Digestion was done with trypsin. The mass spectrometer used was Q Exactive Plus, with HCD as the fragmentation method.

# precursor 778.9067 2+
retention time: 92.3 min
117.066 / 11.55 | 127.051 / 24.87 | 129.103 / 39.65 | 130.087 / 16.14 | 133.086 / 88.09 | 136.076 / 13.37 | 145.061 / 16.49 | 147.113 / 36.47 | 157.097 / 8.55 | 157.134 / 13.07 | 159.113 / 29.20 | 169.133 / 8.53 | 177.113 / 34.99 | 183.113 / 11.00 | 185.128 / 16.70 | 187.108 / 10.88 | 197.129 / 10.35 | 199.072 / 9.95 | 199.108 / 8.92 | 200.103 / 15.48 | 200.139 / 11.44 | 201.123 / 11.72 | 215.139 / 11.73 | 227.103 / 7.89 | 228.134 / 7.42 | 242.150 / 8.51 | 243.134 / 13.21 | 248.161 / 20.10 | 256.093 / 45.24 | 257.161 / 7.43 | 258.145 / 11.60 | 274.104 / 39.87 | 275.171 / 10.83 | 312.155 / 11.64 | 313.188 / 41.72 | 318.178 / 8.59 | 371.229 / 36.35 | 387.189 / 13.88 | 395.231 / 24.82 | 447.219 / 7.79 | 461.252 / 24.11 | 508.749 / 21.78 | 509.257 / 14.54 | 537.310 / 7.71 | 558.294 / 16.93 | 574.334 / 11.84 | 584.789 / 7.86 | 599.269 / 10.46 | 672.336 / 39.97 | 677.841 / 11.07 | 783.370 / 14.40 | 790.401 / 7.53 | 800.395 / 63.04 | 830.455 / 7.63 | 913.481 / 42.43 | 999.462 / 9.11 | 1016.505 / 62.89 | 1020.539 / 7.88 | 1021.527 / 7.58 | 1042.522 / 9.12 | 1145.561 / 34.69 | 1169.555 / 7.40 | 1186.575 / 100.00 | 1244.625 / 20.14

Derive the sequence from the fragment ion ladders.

The precursor at m/z 778.9067, charge 2+, has a neutral mass of 1555.799 Da.

From a start of water plus a proton (19.018), the y ions read from the C-terminal end:
y1 147.113: +128.095 = K
y2 275.171: +128.058 = Q
y3 461.252: +186.081 = W
y4 574.334: +113.082 = L/I
y6 830.455: +256.121 = perhaps Q + Q
y 1145.561: +315.106 = a gap that fits E + W (order open)
y 1244.625: +99.064 = V
Going from the last y ion to the whole peptide (MH+): 312.18 = a gap (residues unknown)

b series, reading in from the N-terminus, initial value a proton (1.007):
b2 185.128: +184.121 = a gap that fits A + L/I (order open)
b3 313.188: +128.060 = Q

These steps get as far as {184.121}QV{315.106}{256.121}LWQK, leaving the gaps open. Any L could be I.

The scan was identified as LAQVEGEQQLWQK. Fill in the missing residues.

184.121 = LA (calculated 184.121)
315.106 = EGE (calculated 315.107)
256.121 = QQ (calculated 256.117)
The whole peptide comes to 1555.799 Da, against 1555.799 measured.

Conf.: 99%
Ion assignments: b3 at 313.188, y1-H2O at 129.103, y1 at 147.113, y9 at 1145.561, b4-NH3 at 395.231, y3 at 461.252, y10 at 1244.625, b2 at 185.128, y1-NH3 at 130.087, a2 at 157.134, y4 at 574.334, y2-NH3 at 258.145, y11-H2O++ at 677.841, y2 at 275.171, y6 at 830.455, y2-H2O at 257.161